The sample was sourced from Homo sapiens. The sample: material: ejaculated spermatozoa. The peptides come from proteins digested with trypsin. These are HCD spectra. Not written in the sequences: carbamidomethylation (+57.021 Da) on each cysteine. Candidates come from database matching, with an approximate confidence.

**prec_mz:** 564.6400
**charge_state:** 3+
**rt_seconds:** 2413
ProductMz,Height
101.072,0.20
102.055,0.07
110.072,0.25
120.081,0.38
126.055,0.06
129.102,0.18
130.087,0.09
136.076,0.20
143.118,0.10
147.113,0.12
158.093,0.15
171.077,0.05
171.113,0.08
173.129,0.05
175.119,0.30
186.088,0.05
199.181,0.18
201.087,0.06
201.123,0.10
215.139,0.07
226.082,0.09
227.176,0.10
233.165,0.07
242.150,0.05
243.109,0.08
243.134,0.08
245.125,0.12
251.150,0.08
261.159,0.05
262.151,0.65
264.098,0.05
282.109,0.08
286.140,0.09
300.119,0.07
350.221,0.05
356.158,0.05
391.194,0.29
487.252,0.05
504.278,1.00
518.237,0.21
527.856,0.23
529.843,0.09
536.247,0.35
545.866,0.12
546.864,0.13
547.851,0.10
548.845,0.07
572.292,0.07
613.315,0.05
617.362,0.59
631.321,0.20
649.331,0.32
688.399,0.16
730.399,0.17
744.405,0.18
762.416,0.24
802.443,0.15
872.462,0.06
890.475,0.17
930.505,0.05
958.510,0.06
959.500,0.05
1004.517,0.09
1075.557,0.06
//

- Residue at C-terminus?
  Arginine, written R.

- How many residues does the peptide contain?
  Its length is 14 residues.

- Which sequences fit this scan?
  (ac)-EQVHLIQNAIIESR, very strong

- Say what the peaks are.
  175.12 y1
262.15 y2
391.19 y3
504.28 y4
617.36 y5
688.40 y6
802.44 y7
930.51 y8
300.12 b2
536.25 b4
649.33 b5
762.42 b6
890.48 b7
1004.52 b8
1075.56 b9
158.09 y1-NH3
245.13 y2-NH3
487.25 y4-NH3
282.11 b2-H2O
518.24 b4-H2O
631.32 b5-H2O
744.41 b6-H2O
872.46 b7-H2O
186.09 int. NA
199.18 int. LI-CO
215.14 int. IE-CO
227.18 int. LI
242.15 int. IQ
243.11 int. QN
243.13 int. IE
251.15 int. HL
350.22 int. VHL
101.07 Q immonium
102.06 E immonium
110.07 H immonium

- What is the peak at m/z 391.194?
  That's y3 at m/z 391.194, in other words the last 3 residues (ESR), charge 1+.

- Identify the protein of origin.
  Izumo sperm-egg fusion protein 4 (IZUMO4, Q1ZYL8), residues 112 to 125.